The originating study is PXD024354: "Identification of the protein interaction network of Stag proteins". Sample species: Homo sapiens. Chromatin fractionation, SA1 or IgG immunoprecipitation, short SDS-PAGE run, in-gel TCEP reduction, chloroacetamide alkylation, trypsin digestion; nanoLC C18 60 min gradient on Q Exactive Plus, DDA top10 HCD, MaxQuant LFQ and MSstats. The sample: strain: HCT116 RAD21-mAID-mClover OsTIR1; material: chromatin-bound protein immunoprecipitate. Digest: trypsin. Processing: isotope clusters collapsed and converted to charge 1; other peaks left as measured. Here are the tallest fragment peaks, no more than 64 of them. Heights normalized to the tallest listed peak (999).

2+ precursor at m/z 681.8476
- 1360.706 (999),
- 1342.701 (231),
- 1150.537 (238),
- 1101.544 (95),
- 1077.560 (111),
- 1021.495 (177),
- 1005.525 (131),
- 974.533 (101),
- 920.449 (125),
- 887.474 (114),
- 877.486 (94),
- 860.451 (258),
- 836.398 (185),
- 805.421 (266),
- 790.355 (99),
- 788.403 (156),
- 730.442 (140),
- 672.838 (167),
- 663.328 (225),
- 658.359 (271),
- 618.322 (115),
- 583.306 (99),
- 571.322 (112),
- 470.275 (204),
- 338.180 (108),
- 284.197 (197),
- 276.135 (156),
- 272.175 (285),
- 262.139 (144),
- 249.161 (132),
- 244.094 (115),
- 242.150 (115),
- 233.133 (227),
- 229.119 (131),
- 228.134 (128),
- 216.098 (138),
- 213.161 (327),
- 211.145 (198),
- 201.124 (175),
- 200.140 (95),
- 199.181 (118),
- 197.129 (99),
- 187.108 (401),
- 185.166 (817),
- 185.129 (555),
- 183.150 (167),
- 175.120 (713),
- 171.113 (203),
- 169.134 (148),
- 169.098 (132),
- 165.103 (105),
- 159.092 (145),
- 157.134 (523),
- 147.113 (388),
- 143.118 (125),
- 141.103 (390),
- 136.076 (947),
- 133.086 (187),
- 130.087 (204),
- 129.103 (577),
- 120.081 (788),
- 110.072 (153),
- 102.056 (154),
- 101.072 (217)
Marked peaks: a2 = 185.166 | F immonium = 120.081 | y1 = 175.120 | b2 = 213.161 | y2 = 272.175 | y6 = 658.359 | y7 = 805.421 | y10 = 1150.537 | y4 = 470.275 | y9 = 1021.495 | prec-H2O^2 = 672.838 | y7-NH3 = 788.403 | E immonium = 102.056 | y8 = 920.449 | y5 = 571.322
Possible identities:
1. LVETDFSTPTPR | 99%
Mods: none | Theoretical neutral mass: 1361.6827 Da | Precursor error: -1.5 ppm | Taxon: Homo sapiens | Order not fixed by the main ion series: L1-V2, P9-T10